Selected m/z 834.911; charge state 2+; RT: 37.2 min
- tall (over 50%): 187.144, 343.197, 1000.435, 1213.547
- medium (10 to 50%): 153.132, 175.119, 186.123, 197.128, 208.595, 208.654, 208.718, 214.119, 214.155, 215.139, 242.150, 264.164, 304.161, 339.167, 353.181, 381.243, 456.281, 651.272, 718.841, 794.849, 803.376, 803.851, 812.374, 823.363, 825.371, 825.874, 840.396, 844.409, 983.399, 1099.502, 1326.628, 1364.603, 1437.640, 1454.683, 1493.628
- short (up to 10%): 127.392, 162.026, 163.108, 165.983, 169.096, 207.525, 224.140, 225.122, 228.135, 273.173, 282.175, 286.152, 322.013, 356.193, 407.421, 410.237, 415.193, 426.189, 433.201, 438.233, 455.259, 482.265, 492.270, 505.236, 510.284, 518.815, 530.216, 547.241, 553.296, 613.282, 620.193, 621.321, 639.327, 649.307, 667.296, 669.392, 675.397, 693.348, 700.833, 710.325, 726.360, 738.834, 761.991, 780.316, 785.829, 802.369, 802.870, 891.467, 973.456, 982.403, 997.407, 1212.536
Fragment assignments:
mz,ion
153.13,y1
282.18,y2
381.24,y3
510.28,y4
639.33,y5
726.36,y6
840.40,y7
1000.44,y8
1099.50,y9
1213.55,y10
1326.63,y11
1454.68,y12
215.14,b2
343.20,b3
456.28,b4
669.39,b6
264.16,y2-H2O
492.27,y4-H2O
621.32,y5-H2O
983.40,y8-NH3
718.84,y12-H2O(2+)
197.13,b2-H2O
553.30,b5-NH3
187.14,a2
186.12,internal NV-CO
214.12,internal NV
214.16,internal IQ-CO
228.14,internal LN
242.15,internal IQ
356.19,internal QLN
455.26,internal QLNV
Matches:
- TIQLNVC(+57.02)NSEEVEK(+6.02), secure, 99%
Chemical formula: C62[13C]6H115N19O27S
Theoretical neutral mass: 1667.8132 Da
Intensity explained: 55%
Backbone bonds with an ion: 12 of 13
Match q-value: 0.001
From protein: D-beta-hydroxybutyrate dehydrogenase, mitochondrial (Bdh1, Q80XN0)
Residues: 109-122
Observed mass: 1667.807 Da
Stretches of unproven order: T1-I2

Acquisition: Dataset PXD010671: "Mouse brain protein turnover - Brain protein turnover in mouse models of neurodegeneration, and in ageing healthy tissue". Origin (species): Mus musculus. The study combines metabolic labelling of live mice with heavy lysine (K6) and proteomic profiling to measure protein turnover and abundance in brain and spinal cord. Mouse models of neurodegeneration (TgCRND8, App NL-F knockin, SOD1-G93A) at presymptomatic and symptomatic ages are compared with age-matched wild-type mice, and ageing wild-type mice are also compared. Conditions of this sample: medium: heavy lysine (13C6-lysine) diet. The protein sample was treated with trypsin for digestion. These are HCD spectra acquired on Q Exactive.